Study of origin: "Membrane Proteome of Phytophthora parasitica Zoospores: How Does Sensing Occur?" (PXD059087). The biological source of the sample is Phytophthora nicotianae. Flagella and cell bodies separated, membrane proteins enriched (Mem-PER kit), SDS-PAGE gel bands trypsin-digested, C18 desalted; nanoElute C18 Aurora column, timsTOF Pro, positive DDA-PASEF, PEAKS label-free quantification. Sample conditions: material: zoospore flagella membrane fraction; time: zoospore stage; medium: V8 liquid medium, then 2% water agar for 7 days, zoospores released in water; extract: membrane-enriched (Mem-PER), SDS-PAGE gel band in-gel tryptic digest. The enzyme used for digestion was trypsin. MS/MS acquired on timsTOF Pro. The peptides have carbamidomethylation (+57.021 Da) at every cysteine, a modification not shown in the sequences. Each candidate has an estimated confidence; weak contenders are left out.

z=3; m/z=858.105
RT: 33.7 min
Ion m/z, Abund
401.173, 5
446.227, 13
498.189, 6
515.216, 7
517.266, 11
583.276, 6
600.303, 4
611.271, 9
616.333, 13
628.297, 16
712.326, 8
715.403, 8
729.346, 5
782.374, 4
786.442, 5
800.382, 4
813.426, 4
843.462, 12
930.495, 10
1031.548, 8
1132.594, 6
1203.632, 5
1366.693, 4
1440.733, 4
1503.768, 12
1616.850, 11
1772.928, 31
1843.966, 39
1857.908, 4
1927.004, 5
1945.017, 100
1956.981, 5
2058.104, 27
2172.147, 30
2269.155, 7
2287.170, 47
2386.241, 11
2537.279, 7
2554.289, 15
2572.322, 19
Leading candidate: ADVDNLTAGVIHYATTSGAVVAPDSK, probability 99%
Molecular formula: C111H178N30O40
Matched intensity: 94%
Bond coverage: 20 of 25
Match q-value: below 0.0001
Neutral mass: 2571.293 Da
Order not shown by the fragments: A1-D2, G9-V10, P23-K26
Peak annotations: b4 (401.17); y4 (446.23); b5-17 (498.19); b5 (515.22); y5 (517.27); a6 (600.30); b6-17 (611.27); y6 (616.33); b6 (628.30); b7-17 (712.33); y7 (715.40); b7 (729.35); b8-18 (782.37); y8 (786.44); b8 (800.38); y9 (843.46); y10 (930.50); y11 (1031.55); y12 (1132.59); y13 (1203.63); y14 (1366.69); b14 (1440.73); y15 (1503.77); y16 (1616.85); y18 (1772.93); y19 (1843.97); b19 (1857.91); y20-18 (1927.00); y20 (1945.02); b20 (1956.98); y21 (2058.10); y22 (2172.15); y23-18 (2269.16); y23 (2287.17); y24 (2386.24); prec (2572.32)